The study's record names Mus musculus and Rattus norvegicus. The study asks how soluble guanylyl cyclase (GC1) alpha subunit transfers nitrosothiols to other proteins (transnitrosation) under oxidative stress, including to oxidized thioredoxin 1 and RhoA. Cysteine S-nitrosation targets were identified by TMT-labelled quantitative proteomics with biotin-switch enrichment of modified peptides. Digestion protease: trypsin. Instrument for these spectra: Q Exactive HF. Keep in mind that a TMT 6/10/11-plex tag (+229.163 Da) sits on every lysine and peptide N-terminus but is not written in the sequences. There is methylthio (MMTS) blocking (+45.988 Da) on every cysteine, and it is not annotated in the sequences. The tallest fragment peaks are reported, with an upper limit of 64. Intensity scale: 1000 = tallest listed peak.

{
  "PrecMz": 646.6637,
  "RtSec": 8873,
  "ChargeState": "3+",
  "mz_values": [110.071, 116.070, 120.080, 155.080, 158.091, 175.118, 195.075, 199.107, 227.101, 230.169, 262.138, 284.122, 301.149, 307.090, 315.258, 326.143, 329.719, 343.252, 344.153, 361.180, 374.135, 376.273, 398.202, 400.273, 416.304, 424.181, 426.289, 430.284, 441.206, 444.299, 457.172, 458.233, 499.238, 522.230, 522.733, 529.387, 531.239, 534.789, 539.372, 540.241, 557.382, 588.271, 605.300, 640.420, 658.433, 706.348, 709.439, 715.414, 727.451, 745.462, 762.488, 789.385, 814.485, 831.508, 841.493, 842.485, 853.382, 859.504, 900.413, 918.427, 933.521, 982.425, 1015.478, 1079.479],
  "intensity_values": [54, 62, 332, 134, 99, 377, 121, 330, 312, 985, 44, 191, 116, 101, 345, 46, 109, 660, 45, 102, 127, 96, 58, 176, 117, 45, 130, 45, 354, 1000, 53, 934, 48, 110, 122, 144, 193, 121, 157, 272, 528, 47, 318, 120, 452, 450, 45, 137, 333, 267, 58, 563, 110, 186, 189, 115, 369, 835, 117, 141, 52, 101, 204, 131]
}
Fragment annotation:
y1 +R 175.118
y3 +GE 361.180
y4 +P 458.233
y5 +F 605.300
y6 +T 706.348
y7 +M[Oxidation] 853.382
y8 +E 982.425
y9 +P 1079.479
y9(2+) 540.241
b1 +L 343.252
b2 +T 444.299
b3 +I 557.382
b4 +T 658.433
b5 +S 745.462
b6 +N 859.504
y1-17 158.091
y3-17 344.153
y4-17 441.206
y5-17 588.271
y7-64 789.385
y8-64 918.427
y9-64 1015.478
y9-18(2+) 531.239
b2-18 426.289
b3-18 539.372
b4-18 640.420
b5-18 727.451
b6-18 841.493
a1 315.258
a2 416.304
a3 529.387
a6 831.508
internal-PG 155.080
internal-PE-28 199.107
internal-PE 227.101
internal-PGE 284.122
internal-PEM[Oxidation] 374.135
immonium F 120.080
intact tag 230.169
Proposed peptide: LTITSNPEM[Oxidation]TFPGER
Probability: 99%
Not ruled out: none found
Chemical formula: C81[13C]4H137N20[15N]O28S; Calculated mass: 1936.9767 Da; Intensity explained: 85%; Bond coverage: 13 of 14; Observed mass: 1936.969 Da; Stretches of unproven order: G13-E14